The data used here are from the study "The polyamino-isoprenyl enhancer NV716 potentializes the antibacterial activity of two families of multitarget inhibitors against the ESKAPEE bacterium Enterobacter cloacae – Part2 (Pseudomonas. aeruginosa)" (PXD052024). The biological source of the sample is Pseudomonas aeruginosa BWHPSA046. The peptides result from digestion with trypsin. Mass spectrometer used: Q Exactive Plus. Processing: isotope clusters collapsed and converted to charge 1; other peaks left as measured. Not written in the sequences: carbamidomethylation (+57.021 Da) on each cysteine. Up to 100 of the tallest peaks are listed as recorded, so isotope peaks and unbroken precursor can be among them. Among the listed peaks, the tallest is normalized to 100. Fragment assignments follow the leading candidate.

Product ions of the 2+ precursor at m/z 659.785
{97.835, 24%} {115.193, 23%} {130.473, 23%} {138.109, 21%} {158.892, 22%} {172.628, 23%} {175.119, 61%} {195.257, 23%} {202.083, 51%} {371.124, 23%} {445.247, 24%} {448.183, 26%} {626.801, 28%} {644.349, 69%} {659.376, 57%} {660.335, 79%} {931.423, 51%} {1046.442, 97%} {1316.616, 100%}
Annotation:
1046.442 y10
644.349 y6
175.119 y1
202.083 b2
931.423 y9
445.247 y4
371.124 b4-NH3
Sequences that fit:
  NSADGDDAQAAQR: 0.99
Modified residues: none
Elemental formula: C49H79N19O24
Calculated mass: 1317.5545 Da
Matched intensity: 46%
Bond coverage: 6 of 12
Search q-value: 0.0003
Neutral mass: 1317.555 Da